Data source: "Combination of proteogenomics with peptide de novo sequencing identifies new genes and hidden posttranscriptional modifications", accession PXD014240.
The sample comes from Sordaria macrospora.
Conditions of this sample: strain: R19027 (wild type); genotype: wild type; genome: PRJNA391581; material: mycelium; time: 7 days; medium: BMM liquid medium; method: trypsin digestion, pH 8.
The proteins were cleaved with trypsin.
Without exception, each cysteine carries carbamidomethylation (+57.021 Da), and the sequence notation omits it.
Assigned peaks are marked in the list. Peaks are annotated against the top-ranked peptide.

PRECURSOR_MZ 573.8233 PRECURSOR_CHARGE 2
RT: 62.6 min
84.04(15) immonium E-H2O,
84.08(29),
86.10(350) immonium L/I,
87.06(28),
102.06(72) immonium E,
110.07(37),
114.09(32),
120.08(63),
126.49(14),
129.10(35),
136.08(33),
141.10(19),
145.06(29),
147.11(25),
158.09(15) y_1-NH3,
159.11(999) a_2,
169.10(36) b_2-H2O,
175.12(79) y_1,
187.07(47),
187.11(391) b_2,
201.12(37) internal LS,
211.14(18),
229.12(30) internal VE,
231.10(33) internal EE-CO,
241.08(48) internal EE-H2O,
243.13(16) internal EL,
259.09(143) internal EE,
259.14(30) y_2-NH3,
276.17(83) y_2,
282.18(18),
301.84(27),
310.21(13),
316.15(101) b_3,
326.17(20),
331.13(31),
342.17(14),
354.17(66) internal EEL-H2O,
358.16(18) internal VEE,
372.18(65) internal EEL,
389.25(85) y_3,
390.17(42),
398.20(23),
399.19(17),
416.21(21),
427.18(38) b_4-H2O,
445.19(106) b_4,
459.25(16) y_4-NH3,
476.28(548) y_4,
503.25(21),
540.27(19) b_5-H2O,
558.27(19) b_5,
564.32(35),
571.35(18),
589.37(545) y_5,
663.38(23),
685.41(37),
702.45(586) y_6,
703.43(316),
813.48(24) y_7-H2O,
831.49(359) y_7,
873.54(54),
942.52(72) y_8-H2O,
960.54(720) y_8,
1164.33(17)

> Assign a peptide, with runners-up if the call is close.
SVEELLSLTR
Probability: 0.99

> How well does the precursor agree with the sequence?
We calculate m/z 573.8219, so the error is +2.5 ppm.